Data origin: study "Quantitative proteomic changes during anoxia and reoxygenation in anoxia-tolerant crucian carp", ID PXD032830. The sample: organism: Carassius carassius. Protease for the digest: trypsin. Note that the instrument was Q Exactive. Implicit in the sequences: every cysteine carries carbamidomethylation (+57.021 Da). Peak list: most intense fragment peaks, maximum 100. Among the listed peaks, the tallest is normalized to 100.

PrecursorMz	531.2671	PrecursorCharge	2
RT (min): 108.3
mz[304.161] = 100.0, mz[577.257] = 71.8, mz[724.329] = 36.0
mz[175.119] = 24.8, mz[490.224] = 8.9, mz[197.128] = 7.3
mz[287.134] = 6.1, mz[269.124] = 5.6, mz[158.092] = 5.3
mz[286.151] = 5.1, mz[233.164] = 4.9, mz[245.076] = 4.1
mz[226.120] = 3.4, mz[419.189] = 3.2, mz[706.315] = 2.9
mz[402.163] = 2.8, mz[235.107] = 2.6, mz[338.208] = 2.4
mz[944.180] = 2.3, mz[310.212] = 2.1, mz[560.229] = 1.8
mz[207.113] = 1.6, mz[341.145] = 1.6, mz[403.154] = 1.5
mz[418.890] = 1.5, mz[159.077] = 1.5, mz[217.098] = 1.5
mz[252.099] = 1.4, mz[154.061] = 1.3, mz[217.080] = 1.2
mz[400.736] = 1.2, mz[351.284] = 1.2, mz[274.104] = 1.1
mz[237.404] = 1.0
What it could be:
1) [-17.0265]-QLLFSADER (confidence 50%)
2) [-17.0265]-QILFSADER (confidence 50%)
These differ only by I and L, which have the same mass.
Explained peaks under the best match: 158.092 -> y1-NH3, 159.077 -> internal-SA, 175.119 -> y1, 197.128 -> a2, 207.113 -> b2-H2O, 217.080 -> internal-DE-CO, 217.098 -> internal-FS-H2O, 235.107 -> internal-FS, 245.076 -> internal-DE, 274.104 -> internal-SAD, 286.151 -> y2-H2O, 287.134 -> y2-NH3, 304.161 -> y2, 310.212 -> a3, 338.208 -> b3, 402.163 -> y3-NH3, 419.189 -> y3, 490.224 -> y4, 560.229 -> y5-NH3, 577.257 -> y5, 706.315 -> y6-H2O, 724.329 -> y6